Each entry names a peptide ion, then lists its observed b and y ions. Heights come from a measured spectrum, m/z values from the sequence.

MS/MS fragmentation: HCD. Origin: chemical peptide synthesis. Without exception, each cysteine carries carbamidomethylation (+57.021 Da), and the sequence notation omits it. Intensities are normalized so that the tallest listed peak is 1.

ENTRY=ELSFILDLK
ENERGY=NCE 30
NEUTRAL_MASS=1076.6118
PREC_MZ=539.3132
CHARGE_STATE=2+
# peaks
948.576 ... 0.04 (y8)
835.492 ... 1.00 (y7)
748.460 ... 0.37 (y6)
601.392 ... 0.80 (y5)
488.308 ... 0.72 (y4)
375.224 ... 0.29 (y3)
374.734 ... 0.06 (y6^2+)
330.166 ... 0.04 (b3)
260.197 ... 0.48 (y2)
243.134 ... 0.21 (b2)
147.113 ... 0.24 (y1)
$$$$

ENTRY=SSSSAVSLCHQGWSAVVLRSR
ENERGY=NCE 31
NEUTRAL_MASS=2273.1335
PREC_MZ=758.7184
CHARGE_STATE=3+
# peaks
1130.643 ... 0.01 (y10)
1094.058 ... 0.02 (y20^2+)
1050.542 ... 0.22 (y19^2+)
1007.026 ... 0.21 (y18^2+)
963.510 ... 0.26 (y17^2+)
927.991 ... 0.46 (y16^2+)
887.542 ... 0.01 (y8)
878.457 ... 1.00 (y15^2+)
834.941 ... 0.21 (y14^2+)
778.399 ... 0.28 (y13^2+)
729.473 ... 0.01 (y6)
698.384 ... 0.16 (y12^2+)
629.854 ... 0.07 (y11^2+)
565.825 ... 0.07 (y10^2+)
444.275 ... 0.01 (y8^2+)
420.173 ... 0.05 (b5)
262.151 ... 0.02 (y2)
262.103 ... 0.01 (b3)
175.119 ... 0.07 (y1)
175.071 ... 0.09 (b2)
$$$$

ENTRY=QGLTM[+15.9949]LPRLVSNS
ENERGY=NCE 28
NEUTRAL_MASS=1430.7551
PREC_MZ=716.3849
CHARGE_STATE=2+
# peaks
1303.704 ... 0.03 (y12)
1133.598 ... 0.36 (y10)
1125.645 ... 0.10 (b10)
1032.551 ... 0.22 (y9)
885.515 ... 0.29 (y8)
772.431 ... 1.00 (y7)
757.391 ... 0.03 (b7)
675.378 ... 0.41 (y6)
663.864 ... 0.06 (b12^2+)
660.339 ... 0.09 (b6)
652.356 ... 0.03 (y12^2+)
623.845 ... 0.04 (y11^2+)
606.842 ... 0.04 (b11^2+)
567.303 ... 0.04 (y10^2+)
547.254 ... 0.05 (b5)
513.792 ... 0.03 (b9^2+)
406.193 ... 0.03 (y4)
400.219 ... 0.03 (b4)
307.125 ... 0.11 (y3)
299.171 ... 0.30 (b3)
220.093 ... 0.12 (y2)
186.087 ... 0.21 (b2)
106.050 ... 0.01 (y1)
$$$$